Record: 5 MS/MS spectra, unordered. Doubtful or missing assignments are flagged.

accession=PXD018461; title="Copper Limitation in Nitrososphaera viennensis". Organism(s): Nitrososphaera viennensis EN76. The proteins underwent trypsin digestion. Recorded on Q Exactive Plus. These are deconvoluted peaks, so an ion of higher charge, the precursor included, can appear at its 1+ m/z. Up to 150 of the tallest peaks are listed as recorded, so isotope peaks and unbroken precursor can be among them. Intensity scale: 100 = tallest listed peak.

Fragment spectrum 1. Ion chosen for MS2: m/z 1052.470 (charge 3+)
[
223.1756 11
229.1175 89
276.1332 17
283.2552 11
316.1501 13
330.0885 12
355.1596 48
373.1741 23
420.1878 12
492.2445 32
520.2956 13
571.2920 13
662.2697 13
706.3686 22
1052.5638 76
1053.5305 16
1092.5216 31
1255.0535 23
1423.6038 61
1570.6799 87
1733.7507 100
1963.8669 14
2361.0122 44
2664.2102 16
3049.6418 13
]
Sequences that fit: {"DLSGFQFANDVDIYFSEDGEEAWNKMK": 0.90}
Molecular formula: C141H199N33O48S
Monoisotopic mass: 3154.3866 Da
Matched intensity: 69%
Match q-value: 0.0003
Ion assignments:
229.1175 → b2
276.1332 → internal FQ
316.1501 → b3
355.1596 → b4-H2O
373.1741 → b4
420.1878 → internal SGFQ
520.2956 → y4
706.3686 → y5
1092.5216 → y9
1423.6038 → y12
1570.6799 → y13
1733.7507 → y14
2361.0122 → y20

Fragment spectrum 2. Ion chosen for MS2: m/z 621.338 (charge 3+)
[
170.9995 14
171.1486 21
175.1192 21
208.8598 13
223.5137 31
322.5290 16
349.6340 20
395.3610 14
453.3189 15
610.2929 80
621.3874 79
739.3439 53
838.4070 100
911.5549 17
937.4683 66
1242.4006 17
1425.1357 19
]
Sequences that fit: {"SDNLIVALVVVESQYGR": 0.90}
Molecular formula: C82H136N22O27
Monoisotopic mass: 1860.9945 Da
Matched intensity: 54%
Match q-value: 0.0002
Ion assignments:
175.1192 → y1
610.2929 → y5
739.3439 → y6
838.4070 → y7
937.4683 → y8

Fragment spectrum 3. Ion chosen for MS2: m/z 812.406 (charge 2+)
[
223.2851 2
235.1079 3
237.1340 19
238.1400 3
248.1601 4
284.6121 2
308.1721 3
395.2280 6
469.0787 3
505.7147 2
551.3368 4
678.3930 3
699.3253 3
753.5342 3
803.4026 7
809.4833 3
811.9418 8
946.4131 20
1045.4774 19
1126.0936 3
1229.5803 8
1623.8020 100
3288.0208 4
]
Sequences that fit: {"ILTNHVDFSSDFTK": 0.90}
Molecular formula: C73H110N18O24
Monoisotopic mass: 1622.7940 Da
Matched intensity: 73%
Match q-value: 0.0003
Ion assignments:
248.1601 → y2
395.2280 → y3
678.3930 → b6
699.3253 → y12^2
803.4026 → parent-H2O^2
946.4131 → y8
1045.4774 → y9
1229.5803 → b11
1623.8020 → parent

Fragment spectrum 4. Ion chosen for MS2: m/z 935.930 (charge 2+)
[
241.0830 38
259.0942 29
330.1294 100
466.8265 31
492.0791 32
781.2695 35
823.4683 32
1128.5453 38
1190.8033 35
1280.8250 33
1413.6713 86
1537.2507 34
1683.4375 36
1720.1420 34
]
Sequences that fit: {"(ac)-SEAQPSTPQNSSAPQGSR": 0.60, "none of these": 0.40}
Ion assignments:
241.0830 → b2-H2O
259.0942 → b2
330.1294 → b3
1128.5453 → y11
1413.6713 → y14

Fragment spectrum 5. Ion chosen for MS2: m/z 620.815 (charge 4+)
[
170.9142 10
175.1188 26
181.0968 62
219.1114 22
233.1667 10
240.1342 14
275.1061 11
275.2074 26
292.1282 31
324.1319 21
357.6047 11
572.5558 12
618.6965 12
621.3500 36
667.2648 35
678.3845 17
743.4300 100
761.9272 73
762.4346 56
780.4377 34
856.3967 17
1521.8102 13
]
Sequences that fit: {"YQDAHDVEPALNRIDPEIEKK": 0.60, "none of these": 0.40}
Ion assignments:
275.1061 → b2-NH3
275.2074 → y2
292.1282 → b2
324.1319 → internal DAH
743.4300 → y6
761.9272 → y13^2
762.4346 → y13^2 M+1